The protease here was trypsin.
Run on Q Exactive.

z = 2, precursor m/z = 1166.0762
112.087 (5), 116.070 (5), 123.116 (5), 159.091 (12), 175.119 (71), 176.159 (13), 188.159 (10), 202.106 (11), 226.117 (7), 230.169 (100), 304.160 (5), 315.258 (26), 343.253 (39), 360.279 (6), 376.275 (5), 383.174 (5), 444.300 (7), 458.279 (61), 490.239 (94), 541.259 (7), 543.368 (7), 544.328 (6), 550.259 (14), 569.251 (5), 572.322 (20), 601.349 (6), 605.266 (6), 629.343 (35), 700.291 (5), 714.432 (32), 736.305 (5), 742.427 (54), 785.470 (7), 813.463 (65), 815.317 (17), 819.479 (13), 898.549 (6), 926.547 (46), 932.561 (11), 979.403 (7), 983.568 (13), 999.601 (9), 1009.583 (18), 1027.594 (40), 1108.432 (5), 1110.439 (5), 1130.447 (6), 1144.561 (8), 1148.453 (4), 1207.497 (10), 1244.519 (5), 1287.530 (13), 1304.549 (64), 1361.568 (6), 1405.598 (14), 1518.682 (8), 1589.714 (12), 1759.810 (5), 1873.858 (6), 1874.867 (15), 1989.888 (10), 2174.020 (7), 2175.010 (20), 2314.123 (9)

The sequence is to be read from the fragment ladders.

With a charge of 2+, the precursor at m/z 1166.0762 amounts to 2330.138 Da as a neutral molecule.

y series, read from the C-terminus, starting from water plus a proton (19.018):
y1 175.119: +156.101 = R
y2 304.160: +129.041 = E
y3 490.239: +186.079 = W
y4 605.266: +115.027 = D
y5 736.305: +131.039 = M
y7 979.403: +243.098 = a gap that may be D + Q, or E + N, or G + W (this step gives no order)
y8 1110.439: +131.036 = M
y9 1207.497: +97.058 = P
y10 1304.549: +97.052 = P
y11 1405.598: +101.049 = T
y12 1518.682: +113.084 = L/I
y13 1589.714: +71.032 = A
y15 1759.810: +170.096 = a gap that may be A + V, or G + L/I (this step gives no order)
y16 1873.858: +114.048 = N
From the last y ion up to MH+: 457.29 = a gap that may be D + L/I, or E + V, after taking off the terminal +229.16 (this step gives no order)

b ladder, read from the N-terminal end, beginning with a proton (1.007):
b1 343.253: +342.246 = L/I with the terminal +229.16
b2 458.279: +115.026 = D
b3 572.322: +114.043 = N
b4 629.343: +57.021 = G
b5 742.427: +113.084 = L/I
b6 813.463: +71.036 = A
b7 926.547: +113.084 = L/I
b8 1027.594: +101.047 = T

That gives [TMT6plex]-LDNGLALTPPM[gap 243.098]MDWER; these steps do not settle the rest. L stands for leucine or isoleucine, which have the same mass.

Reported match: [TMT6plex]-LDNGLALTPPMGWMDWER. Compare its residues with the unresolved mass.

GW accounts for the 243.098 gap (calc. 243.101).
Peptide mass: 2330.139 Da (calculated).

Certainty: 99%
Ions assigned: 112.09 R-17 immonium, 159.09 W immonium, 175.12 y1, 230.17 intact tag, 304.16 y2, 315.26 a1, 343.25 b1, 383.17 internal PPMG, 458.28 b2, 490.24 y3, 544.33 a3, 569.25 internal PPMGW, 572.32 b3, 601.35 a4, 605.27 y4, 629.34 b4, 700.29 internal PPMGWM, 714.43 a5, 736.31 y5, 742.43 b5, 785.47 a6, 813.46 b6, 898.55 a7, 926.55 b7, 979.40 y7, 999.60 a8, 1009.58 b8-18, 1027.59 b8, 1110.44 y8, 1207.50 y9, 1287.53 y10-17, 1304.55 y10, 1405.60 y11, 1518.68 y12, 1589.71 y13, 1759.81 y15, 1873.86 y16